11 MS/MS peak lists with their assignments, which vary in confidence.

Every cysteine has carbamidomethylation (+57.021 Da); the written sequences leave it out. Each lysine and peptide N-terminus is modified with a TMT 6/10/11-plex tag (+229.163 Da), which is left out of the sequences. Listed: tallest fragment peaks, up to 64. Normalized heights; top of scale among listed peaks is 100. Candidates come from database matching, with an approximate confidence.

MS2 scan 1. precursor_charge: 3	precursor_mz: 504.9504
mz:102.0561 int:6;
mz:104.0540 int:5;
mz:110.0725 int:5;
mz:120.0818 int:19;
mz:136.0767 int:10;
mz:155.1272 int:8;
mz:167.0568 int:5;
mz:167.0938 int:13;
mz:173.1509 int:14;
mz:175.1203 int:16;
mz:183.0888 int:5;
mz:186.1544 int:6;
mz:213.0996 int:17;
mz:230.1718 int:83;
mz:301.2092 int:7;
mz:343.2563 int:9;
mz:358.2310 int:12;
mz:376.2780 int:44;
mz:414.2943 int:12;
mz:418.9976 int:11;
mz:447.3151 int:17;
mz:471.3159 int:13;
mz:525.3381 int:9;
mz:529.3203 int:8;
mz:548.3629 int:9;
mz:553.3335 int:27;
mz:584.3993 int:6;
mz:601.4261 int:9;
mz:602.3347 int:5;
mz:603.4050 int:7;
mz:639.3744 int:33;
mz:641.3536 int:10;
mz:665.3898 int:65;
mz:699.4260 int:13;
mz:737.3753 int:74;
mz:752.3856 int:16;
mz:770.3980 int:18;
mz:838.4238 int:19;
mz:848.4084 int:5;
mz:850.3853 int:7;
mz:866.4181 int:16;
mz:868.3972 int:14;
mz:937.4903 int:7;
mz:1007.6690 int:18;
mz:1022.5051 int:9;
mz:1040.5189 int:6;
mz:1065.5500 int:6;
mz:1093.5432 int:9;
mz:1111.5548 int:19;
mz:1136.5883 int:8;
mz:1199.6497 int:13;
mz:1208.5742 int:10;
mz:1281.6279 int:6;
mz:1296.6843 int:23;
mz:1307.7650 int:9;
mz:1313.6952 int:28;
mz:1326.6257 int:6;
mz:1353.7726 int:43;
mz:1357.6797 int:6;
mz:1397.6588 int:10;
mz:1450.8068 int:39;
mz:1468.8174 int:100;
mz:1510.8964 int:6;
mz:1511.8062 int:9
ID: QLIDEVTAK plus a calcium ion in place of two protons (+37.947 Da), site not determined
Match confidence: 40%
Identified fragments: 230.1718 [intact tag]; 358.2310 [b(1)]; 376.2780 [y(1)]; 447.3151 [y(2)]; 471.3159 [b(2)]; 548.3629 [y(3)]; 584.3993 [b(3)]; 699.4260 [b(4)]; 838.4238 [a(5)]; 848.4084 [b(5)-18]; 866.4181 [b(5)]

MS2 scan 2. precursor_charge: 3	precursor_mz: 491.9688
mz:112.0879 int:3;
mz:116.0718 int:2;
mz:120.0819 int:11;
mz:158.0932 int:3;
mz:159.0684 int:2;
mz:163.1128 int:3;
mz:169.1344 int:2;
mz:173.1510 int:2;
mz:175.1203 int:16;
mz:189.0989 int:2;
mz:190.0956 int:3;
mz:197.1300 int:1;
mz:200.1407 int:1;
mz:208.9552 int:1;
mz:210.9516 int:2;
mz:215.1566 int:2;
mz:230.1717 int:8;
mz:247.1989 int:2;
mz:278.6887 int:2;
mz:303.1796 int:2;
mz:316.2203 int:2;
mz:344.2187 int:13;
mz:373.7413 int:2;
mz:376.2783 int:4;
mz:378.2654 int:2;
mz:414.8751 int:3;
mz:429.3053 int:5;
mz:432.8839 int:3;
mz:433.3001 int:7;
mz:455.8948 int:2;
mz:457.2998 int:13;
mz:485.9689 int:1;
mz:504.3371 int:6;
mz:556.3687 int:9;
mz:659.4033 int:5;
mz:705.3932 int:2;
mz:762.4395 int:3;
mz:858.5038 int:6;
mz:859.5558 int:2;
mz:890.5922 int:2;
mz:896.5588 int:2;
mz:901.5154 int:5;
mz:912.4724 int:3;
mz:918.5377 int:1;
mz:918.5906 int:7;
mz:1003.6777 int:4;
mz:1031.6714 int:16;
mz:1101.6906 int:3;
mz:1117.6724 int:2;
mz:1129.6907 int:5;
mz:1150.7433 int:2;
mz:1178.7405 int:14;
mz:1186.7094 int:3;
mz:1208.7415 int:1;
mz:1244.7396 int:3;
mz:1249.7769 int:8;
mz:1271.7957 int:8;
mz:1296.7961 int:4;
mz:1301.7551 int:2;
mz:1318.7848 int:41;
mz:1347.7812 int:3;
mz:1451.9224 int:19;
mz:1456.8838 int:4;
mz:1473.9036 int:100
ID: NIVPVLIEGLR + a sodium ion in place of a proton (+21.982 Da) (site open)
Match confidence: 90%
Identified fragments: 112.0879 [R-17 immonium]; 158.0932 [y(1)-17]; 175.1203 [y(1)]; 230.1717 [intact tag]; 316.2203 [a(1)]; 344.2187 [b(1)]; 429.3053 [a(2)]; 457.2998 [b(2)]; 485.9689 [p-18^3+]; 556.3687 [b(3)]; 705.3932 [y(6)-17]; 901.5154 [y(8)-17]; 918.5377 [y(8)]; 1101.6906 [a(8)]; 1129.6907 [b(8)]; 1186.7094 [b(9)]; 1473.9036 [p]

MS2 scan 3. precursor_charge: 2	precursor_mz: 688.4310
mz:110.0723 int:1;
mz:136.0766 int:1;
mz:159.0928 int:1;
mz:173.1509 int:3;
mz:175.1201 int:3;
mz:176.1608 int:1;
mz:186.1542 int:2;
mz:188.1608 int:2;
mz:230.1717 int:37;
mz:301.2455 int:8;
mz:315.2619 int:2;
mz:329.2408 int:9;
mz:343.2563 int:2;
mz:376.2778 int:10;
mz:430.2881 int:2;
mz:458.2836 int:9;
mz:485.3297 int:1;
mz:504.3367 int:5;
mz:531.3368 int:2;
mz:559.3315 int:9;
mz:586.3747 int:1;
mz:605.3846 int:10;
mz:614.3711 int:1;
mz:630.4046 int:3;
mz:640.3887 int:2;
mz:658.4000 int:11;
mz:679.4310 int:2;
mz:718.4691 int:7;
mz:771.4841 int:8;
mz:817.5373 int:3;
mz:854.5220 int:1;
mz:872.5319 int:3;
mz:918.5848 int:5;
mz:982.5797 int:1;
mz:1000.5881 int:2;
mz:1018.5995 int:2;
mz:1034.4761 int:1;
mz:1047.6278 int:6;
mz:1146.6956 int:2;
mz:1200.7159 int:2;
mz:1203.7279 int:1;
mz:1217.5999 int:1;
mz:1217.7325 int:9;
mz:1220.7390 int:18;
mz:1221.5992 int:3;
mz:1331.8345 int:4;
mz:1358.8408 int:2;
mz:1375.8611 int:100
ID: VQ(+0.98)TVLTQK
Match confidence: 99%
Identified fragments: 230.1717 [intact tag]; 301.2455 [a(1)]; 329.2408 [b(1)]; 376.2778 [y(1)]; 430.2881 [a(2)]; 458.2836 [b(2)]; 504.3367 [y(2)]; 531.3368 [a(3)]; 559.3315 [b(3)]; 605.3846 [y(3)]; 630.4046 [a(4)]; 640.3887 [b(4)-18]; 658.4000 [b(4)]; 679.4310 [p-18^2+]; 718.4691 [y(4)]; 771.4841 [b(5)]; 817.5373 [y(5)]; 854.5220 [b(6)-18]; 872.5319 [b(6)]; 918.5848 [y(6)]; 982.5797 [b(7)-18]; 1000.5881 [b(7)]; 1047.6278 [y(7)]; 1375.8611 [p]

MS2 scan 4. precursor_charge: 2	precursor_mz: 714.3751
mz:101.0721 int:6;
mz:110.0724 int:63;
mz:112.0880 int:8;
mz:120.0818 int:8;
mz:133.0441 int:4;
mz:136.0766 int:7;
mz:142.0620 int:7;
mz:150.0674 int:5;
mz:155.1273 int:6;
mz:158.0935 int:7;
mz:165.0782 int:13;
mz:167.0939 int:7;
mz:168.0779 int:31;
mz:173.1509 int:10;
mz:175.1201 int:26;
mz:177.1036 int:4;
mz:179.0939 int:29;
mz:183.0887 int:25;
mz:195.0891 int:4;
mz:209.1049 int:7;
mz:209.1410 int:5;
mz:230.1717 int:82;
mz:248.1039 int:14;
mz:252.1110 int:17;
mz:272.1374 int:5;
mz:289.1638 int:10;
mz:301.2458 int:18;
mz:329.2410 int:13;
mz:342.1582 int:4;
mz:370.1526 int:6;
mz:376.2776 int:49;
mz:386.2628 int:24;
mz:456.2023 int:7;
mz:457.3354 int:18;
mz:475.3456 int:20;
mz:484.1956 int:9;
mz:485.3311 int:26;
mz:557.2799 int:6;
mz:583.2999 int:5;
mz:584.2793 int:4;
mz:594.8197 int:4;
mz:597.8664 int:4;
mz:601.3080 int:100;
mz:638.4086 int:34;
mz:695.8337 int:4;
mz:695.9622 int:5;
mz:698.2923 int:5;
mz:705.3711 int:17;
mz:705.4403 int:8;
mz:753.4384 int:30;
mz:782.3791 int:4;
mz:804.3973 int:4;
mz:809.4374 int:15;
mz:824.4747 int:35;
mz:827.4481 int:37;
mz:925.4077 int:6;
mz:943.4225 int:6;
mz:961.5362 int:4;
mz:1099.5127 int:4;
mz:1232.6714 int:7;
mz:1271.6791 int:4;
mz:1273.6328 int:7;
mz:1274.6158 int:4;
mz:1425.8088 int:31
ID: VGVP(+15.99)NDPTNGGR
Match confidence: 70%
Identified fragments: 112.0880 [R-17 immonium]; 158.0935 [y(1)-17]; 175.1201 [y(1)]; 230.1717 [intact tag]; 272.1374 [y(3)-17]; 289.1638 [y(3)]; 301.2458 [a(1)]; 329.2410 [b(1)]; 386.2628 [b(2)]; 457.3354 [a(3)]; 485.3311 [b(3)]; 583.2999 [y(6)-18]; 584.2793 [y(6)-17]; 601.3080 [y(6)]; 705.3711 [p-18^2+]; 809.4374 [b(6)-18]; 827.4481 [b(6)]; 925.4077 [y(9)-18]; 943.4225 [y(9)]; 1099.5127 [y(11)]

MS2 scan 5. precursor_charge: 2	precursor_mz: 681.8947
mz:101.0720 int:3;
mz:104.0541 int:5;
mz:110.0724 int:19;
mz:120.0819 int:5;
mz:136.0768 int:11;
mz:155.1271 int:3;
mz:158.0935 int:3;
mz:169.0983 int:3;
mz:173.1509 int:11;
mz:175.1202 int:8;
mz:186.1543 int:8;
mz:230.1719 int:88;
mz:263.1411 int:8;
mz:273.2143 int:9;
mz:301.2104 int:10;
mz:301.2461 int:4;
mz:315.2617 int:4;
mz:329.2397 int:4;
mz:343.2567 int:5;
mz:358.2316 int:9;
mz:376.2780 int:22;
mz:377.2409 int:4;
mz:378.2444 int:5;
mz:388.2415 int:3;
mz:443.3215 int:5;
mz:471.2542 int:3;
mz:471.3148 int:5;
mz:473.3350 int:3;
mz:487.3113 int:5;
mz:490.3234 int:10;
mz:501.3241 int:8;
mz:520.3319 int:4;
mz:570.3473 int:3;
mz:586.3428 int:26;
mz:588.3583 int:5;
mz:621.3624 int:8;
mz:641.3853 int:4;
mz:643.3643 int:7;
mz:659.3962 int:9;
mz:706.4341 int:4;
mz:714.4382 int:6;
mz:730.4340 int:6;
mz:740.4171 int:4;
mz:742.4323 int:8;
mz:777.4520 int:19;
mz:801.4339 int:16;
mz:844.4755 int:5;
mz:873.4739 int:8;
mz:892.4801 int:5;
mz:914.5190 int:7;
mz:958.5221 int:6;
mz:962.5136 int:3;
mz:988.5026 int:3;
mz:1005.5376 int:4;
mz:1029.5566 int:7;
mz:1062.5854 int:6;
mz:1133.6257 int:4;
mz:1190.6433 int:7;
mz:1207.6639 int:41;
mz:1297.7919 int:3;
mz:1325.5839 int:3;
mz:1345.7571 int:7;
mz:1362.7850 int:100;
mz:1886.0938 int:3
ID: AGLDGVMNK
Match confidence: 99%
Identified fragments: 104.0541 [M immonium]; 230.1719 [intact tag]; 273.2143 [a(1)]; 301.2104 [b(1)]; 358.2316 [b(2)]; 376.2780 [y(1)]; 443.3215 [a(3)]; 471.3148 [b(3)]; 490.3234 [y(2)]; 586.3428 [b(4)]; 621.3624 [y(3)]; 643.3643 [b(5)]; 714.4382 [a(6)]; 742.4323 [b(6)]; 777.4520 [y(5)]; 873.4739 [b(7)]; 892.4801 [y(6)]; 1062.5854 [y(8)]; 1362.7850 [p]

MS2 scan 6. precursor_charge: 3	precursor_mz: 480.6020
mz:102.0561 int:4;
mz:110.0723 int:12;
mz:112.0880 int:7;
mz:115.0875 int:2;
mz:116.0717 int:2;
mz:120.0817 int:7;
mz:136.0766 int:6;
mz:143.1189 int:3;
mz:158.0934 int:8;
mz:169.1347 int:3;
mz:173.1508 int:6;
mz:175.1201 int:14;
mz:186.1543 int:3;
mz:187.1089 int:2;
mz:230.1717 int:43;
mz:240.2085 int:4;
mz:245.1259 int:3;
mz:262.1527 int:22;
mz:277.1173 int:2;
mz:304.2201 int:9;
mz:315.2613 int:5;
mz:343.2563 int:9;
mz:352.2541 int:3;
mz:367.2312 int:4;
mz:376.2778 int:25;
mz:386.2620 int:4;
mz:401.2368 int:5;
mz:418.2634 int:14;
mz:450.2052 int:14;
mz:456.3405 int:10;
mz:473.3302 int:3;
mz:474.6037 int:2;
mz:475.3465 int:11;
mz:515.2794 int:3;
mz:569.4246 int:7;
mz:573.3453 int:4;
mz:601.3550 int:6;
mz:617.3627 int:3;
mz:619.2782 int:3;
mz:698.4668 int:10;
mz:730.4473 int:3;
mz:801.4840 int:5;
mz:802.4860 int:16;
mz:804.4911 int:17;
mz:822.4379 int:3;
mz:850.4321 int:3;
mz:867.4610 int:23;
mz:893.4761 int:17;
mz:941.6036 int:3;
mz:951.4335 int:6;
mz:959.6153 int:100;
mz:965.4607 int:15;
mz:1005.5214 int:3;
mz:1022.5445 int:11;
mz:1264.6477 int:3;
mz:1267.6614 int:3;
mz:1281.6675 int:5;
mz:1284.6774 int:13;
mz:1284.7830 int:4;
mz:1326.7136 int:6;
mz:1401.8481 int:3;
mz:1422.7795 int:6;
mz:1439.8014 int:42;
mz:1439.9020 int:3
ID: GNNIALDVK plus a calcium ion in place of two protons (+37.947 Da), site not determined
Match confidence: 25%
Identified fragments: 230.1717 [intact tag]; 376.2778 [y(1)]; 401.2368 [b(2)]; 474.6037 [p-18^3+]; 475.3465 [y(2)]; 515.2794 [b(3)]; 965.4607 [b(7)]; 1022.5445 [y(7)-17]; 1439.8014 [p]

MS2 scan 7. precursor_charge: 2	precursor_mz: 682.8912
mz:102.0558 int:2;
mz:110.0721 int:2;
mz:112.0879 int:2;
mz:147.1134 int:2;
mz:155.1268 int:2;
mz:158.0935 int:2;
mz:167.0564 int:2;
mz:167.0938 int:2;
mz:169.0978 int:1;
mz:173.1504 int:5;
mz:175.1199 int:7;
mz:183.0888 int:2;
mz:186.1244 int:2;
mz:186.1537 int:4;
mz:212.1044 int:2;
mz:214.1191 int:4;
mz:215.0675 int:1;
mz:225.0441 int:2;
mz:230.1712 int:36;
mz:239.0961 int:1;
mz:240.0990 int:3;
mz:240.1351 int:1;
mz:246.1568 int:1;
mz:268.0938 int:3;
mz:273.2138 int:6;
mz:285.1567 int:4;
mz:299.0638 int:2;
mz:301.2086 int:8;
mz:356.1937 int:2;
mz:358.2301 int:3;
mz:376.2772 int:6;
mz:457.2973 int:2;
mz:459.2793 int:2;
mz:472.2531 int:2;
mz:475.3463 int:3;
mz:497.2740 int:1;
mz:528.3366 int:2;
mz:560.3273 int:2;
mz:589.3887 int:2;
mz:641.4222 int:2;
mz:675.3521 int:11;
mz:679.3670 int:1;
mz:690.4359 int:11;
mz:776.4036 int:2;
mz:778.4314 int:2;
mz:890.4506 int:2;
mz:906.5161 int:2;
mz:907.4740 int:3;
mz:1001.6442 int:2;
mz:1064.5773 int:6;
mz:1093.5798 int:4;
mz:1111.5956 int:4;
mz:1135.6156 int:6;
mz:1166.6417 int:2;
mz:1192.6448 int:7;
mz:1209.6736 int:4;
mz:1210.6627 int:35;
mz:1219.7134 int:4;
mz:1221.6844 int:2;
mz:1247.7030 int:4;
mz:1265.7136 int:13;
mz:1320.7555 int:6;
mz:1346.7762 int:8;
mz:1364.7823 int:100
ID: AGTTDTNKV
Match confidence: 99%
Identified fragments: 230.1712 [intact tag]; 273.2138 [a(1)]; 301.2086 [b(1)]; 358.2301 [b(2)]; 459.2793 [b(3)]; 475.3463 [y(2)]; 560.3273 [b(4)]; 589.3887 [y(3)]; 675.3521 [b(5)]; 690.4359 [y(4)]; 776.4036 [b(6)]; 890.4506 [b(7)]; 906.5161 [y(6)]; 1064.5773 [y(8)]; 1219.7134 [a(8)]; 1247.7030 [b(8)]; 1364.7823 [p]

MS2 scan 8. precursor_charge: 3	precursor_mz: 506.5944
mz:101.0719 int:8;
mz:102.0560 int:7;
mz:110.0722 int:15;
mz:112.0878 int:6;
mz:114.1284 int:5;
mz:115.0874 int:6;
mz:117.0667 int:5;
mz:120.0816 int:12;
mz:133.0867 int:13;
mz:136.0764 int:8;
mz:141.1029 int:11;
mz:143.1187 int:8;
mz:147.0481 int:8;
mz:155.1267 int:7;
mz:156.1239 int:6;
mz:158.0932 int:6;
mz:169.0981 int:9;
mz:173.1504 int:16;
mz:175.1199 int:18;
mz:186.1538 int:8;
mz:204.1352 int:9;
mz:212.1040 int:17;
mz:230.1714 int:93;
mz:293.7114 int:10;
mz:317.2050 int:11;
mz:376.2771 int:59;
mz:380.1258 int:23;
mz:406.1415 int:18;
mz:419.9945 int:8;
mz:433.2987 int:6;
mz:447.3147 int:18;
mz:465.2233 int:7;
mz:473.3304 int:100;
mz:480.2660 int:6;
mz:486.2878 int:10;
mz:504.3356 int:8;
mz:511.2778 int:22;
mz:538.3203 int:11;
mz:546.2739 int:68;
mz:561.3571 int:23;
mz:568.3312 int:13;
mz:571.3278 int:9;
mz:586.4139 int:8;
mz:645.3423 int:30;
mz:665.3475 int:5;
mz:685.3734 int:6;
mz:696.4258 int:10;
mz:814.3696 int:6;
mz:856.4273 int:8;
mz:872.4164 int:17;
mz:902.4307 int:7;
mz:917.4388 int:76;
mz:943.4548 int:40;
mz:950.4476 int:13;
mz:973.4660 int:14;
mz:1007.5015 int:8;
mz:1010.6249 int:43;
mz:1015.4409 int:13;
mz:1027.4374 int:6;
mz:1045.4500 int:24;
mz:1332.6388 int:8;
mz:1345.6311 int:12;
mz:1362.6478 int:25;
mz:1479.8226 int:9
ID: SYANAGVDPK, carrying a calcium ion in place of two protons (+37.947 Da) at an undetermined site
Match confidence: 90%
Identified fragments: 136.0764 [Y immonium]; 230.1714 [intact tag]; 317.2050 [b(1)]; 376.2771 [y(1)]; 473.3304 [y(2)]; 480.2660 [b(2)]; 665.3475 [b(4)]; 950.4476 [y(7)-17]; 1027.4374 [b(8)-18]; 1045.4500 [b(8)]

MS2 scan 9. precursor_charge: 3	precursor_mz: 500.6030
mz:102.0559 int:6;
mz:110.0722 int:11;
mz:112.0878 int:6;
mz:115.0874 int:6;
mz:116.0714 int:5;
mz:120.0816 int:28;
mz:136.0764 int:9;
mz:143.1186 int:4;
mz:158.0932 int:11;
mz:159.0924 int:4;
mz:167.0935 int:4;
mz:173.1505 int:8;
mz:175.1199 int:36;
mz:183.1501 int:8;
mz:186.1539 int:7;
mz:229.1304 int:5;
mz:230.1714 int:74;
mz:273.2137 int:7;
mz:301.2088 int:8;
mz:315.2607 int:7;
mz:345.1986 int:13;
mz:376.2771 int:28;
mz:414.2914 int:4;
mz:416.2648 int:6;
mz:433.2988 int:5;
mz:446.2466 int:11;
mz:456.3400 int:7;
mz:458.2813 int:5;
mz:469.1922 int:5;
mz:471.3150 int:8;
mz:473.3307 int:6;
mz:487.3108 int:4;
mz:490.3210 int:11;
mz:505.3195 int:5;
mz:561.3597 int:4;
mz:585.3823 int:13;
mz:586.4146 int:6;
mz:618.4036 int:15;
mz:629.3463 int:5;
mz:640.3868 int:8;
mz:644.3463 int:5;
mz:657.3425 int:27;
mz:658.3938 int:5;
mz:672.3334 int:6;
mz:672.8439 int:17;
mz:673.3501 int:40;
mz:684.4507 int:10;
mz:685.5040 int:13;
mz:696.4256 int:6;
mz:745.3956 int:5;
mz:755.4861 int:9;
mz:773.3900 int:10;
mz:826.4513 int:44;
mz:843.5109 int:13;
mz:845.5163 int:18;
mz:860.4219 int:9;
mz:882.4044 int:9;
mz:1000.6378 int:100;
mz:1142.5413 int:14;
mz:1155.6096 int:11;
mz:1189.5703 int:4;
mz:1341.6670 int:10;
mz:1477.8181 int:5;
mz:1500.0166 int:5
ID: DLTDADLEK and a sodium ion in place of a proton (+21.982 Da), position not fixed by the fragments
Match confidence: 90%
Identified fragments: 102.0559 [E immonium]; 230.1714 [intact tag]; 345.1986 [b(1)]; 376.2771 [y(1)]; 458.2813 [b(2)]; 487.3108 [y(2)-18]; 505.3195 [y(2)]; 618.4036 [y(3)]; 745.3956 [b(5)]; 826.4513 [y(5)]; 882.4044 [b(6)]; 1155.6096 [y(8)]

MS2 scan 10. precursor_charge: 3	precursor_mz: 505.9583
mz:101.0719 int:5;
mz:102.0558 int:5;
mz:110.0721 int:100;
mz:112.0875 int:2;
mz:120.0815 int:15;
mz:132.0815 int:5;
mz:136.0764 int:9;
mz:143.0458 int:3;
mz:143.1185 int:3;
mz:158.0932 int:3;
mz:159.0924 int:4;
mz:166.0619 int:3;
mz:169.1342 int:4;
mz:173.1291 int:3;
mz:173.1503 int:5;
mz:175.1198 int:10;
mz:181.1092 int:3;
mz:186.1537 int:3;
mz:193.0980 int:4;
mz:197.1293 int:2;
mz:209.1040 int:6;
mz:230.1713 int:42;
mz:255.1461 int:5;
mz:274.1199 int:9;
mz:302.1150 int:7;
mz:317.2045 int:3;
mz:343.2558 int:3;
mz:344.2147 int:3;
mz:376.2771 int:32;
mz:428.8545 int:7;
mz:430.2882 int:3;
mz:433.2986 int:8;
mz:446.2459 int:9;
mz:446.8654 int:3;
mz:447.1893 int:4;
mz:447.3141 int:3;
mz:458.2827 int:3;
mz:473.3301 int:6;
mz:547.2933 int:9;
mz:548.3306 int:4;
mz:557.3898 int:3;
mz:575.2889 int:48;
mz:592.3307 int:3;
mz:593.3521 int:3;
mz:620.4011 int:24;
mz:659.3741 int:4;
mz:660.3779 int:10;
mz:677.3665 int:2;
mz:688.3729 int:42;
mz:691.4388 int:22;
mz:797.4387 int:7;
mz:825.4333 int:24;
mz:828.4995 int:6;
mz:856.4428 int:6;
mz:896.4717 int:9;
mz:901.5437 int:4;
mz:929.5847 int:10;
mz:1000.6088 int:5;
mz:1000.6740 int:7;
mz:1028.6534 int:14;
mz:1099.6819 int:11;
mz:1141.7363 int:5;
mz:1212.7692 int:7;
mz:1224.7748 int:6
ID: SEEIHALMK
Match confidence: 99%
Identified fragments: 102.0558 [E immonium]; 110.0721 [H immonium]; 181.1092 [internal HA-28]; 209.1040 [internal HA]; 230.1713 [intact tag]; 317.2045 [b(1)]; 376.2771 [y(1)]; 446.2459 [b(2)]; 547.2933 [a(3)]; 575.2889 [b(3)]; 620.4011 [y(3)]; 660.3779 [a(4)]; 688.3729 [b(4)]; 691.4388 [y(4)]; 797.4387 [a(5)]; 825.4333 [b(5)]; 828.4995 [y(5)]; 896.4717 [b(6)]

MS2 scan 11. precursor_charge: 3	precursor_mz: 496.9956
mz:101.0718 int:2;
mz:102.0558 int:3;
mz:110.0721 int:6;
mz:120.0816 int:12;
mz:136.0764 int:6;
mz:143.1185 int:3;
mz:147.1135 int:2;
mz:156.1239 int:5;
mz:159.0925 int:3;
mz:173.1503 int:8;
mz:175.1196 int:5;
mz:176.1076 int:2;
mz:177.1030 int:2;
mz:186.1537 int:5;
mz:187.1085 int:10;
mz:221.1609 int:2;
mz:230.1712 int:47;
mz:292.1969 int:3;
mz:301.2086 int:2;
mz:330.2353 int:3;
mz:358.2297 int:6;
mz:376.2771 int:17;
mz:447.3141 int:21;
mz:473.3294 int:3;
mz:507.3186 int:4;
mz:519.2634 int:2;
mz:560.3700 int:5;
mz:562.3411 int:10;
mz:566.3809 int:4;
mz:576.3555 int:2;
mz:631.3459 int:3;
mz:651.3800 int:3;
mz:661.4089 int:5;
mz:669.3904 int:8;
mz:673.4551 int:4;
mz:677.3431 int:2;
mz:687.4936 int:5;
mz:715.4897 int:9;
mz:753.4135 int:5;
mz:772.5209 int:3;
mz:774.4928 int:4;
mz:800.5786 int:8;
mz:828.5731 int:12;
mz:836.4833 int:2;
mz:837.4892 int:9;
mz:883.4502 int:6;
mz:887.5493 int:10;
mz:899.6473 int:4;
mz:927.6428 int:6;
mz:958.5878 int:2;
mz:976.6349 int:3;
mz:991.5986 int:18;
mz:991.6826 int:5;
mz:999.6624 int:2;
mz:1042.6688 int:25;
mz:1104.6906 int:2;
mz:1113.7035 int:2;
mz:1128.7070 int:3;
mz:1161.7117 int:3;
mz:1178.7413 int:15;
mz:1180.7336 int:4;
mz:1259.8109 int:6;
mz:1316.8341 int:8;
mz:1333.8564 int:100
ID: QKLVDAK
Match confidence: 99%
Identified fragments: 101.0718 [Q immonium]; 230.1712 [intact tag]; 330.2353 [a(1)]; 358.2297 [b(1)]; 376.2771 [y(1)]; 447.3141 [y(2)]; 562.3411 [y(3)]; 566.3809 [y(6)^2+]; 661.4089 [y(4)]; 687.4936 [a(2)]; 715.4897 [b(2)]; 774.4928 [y(5)]; 800.5786 [a(3)]; 828.5731 [b(3)]; 899.6473 [a(4)]; 927.6428 [b(4)]; 1042.6688 [b(5)]; 1113.7035 [b(6)]

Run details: The sample derives from Cupriavidus necator H16. The proteins were cleaved with trypsin. Which instrument? Q Exactive. Peaks come from MaxQuant's processed lists, in which most multiply charged fragments are given as 1+.